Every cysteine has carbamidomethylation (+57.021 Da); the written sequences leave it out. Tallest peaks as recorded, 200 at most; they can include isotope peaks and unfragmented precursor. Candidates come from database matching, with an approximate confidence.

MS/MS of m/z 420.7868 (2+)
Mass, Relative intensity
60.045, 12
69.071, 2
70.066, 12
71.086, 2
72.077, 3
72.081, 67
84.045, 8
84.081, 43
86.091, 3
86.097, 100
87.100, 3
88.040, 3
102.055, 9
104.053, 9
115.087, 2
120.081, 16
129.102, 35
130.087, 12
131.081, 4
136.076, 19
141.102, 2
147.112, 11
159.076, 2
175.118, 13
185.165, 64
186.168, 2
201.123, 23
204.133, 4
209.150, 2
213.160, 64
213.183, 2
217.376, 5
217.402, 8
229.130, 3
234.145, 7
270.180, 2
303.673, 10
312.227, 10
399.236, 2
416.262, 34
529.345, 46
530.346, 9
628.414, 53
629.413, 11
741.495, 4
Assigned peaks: 175.118 [y1], 416.262 [y4], 529.345 [y5], 628.414 [y6], 741.495 [y7], 213.160 [b2], 312.227 [b3], 229.130 [y2-NH3], 399.236 [y4-NH3], 185.165 [a2], 270.180 [int VLG], 72.081 [V immonium], 86.097 [L/I immonium], 87.100 [L/I immonium iso1], 186.168 [a2 iso1], 530.346 [y5 iso1], 629.413 [y6 iso1]
Candidate peptides:
* VLVLGLAR (confident)
Mods: none
Formula: C39H73N11O9
Calculated mass: 839.5593 Da
Protein: UDP-N-acetylmuramoylalanine--D-glutamate ligase (murD, Q8DVE3)
Protein's organism: Streptococcus mutans
Measured neutral mass: 839.559 Da

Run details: The sample originates from Streptococcus mutans serotype C. Sample details: material: cytoplasmic membrane; medium: Terleckyj defined medium; genotype: wild type. enzyme=trypsin. Mass spectrometer used: Q Exactive HF.